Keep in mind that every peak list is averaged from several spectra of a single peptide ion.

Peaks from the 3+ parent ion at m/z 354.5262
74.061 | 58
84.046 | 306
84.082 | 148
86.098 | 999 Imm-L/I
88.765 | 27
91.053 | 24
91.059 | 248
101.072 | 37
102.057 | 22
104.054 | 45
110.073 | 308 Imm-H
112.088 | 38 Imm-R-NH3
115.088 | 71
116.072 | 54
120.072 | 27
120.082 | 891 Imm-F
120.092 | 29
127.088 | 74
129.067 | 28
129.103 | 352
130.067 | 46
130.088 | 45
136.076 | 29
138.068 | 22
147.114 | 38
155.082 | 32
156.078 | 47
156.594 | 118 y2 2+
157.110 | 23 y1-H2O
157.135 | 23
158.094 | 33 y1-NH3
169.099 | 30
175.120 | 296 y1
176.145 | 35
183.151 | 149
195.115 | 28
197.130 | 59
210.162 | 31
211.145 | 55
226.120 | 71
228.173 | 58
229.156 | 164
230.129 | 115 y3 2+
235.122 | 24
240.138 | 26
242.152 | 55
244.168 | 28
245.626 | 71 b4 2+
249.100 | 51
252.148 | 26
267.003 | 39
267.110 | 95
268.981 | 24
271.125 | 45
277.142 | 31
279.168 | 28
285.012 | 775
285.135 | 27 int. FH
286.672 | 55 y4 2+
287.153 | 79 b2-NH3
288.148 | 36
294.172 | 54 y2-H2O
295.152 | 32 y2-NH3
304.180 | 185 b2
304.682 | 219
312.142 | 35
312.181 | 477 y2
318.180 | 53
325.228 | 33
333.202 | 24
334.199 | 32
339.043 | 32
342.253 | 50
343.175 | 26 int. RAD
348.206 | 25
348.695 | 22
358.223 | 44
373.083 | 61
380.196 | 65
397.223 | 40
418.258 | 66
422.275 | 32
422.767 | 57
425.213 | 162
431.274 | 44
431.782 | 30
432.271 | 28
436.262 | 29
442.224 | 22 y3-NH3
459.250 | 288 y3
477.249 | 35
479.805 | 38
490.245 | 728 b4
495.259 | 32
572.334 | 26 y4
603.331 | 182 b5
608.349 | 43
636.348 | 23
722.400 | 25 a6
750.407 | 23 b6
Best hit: FRADLFHR
Match confidence: 98%
Calculated mass: 1060.5566 Da; Explained intensity: 50%; Backbone bonds with an ion: 5 of 7; Protein's organism: Escherichia coli; Residues whose order the peaks leave open: F1-R2, A3-D4

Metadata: Species sampled: Escherichia coli. Fragmentation by HCD.